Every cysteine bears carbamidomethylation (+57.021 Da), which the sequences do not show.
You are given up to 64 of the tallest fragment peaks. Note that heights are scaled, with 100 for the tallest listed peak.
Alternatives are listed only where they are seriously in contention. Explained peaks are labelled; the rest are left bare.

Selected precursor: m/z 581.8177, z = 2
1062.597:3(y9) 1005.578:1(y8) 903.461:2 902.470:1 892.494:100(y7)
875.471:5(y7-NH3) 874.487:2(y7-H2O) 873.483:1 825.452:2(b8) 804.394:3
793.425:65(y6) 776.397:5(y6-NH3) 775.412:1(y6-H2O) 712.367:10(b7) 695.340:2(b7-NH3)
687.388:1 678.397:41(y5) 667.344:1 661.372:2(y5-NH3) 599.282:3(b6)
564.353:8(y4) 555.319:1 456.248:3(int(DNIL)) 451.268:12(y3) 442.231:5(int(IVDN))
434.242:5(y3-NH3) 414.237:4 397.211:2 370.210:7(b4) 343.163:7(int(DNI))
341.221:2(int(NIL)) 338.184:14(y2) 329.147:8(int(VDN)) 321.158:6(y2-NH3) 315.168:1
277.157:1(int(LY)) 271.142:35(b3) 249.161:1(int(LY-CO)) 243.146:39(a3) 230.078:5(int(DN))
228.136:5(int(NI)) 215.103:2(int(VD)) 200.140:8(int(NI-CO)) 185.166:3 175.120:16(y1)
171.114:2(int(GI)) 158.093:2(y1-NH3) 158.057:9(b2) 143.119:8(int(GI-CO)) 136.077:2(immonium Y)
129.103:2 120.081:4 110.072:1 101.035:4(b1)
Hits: {"(+43.01)-GGIVDNILYR": "almost certain"}
Formula: C51H83N15O16
Calculated mass: 1161.6142 Da
Intensity explained: 95%
Protein: Cytochrome c oxidase subunit 7A1, mitochondrial (COX7A1, P24310)
Residues: 45-54
Measured neutral mass: 1161.621 Da

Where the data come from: Species: Homo sapiens. The sample: clinical group: histologically normal; time: adult; material: heart; extract: basic reversed-phase peptide fractionation; method: basic reversed-phase fractionation, LTQ Orbitrap Velos; fraction: 21. Digestion enzyme: trypsin. Peptides were fragmented with HCD.